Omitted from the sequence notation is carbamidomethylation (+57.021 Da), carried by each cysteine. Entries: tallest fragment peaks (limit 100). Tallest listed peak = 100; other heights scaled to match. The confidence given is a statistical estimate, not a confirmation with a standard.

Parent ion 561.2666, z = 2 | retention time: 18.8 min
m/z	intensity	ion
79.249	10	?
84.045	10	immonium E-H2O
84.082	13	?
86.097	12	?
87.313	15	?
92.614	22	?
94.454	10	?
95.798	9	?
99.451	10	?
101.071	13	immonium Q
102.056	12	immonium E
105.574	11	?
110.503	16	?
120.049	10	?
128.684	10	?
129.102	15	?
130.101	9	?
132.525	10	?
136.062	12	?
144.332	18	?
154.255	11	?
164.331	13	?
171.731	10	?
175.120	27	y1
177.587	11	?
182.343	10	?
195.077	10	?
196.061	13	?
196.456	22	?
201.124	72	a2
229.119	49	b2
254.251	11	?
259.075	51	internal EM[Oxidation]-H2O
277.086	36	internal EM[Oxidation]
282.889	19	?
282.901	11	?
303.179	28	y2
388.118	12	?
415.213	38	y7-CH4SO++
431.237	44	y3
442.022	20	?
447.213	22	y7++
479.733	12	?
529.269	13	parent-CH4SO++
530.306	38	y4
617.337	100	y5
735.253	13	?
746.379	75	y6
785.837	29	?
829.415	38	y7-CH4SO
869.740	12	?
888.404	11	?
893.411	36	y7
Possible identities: {"VEM[Oxidation]ESVQQR": "99%"}
Mods: oxidation on M3 | Formula: C44H76N14O18S | Calculated mass: 1120.5183 Da | Precursor error: +0.3 ppm | Species: Sparus aurata | Precursor neutral mass: 1120.519 Da | Residues whose order the peaks leave open: V1-E2

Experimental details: Taxonomy: Sparus aurata. Experimental condition: material: skin mucus; treatment: hypoxia. The protease used was trypsin. Analysis was carried out on Q Exactive.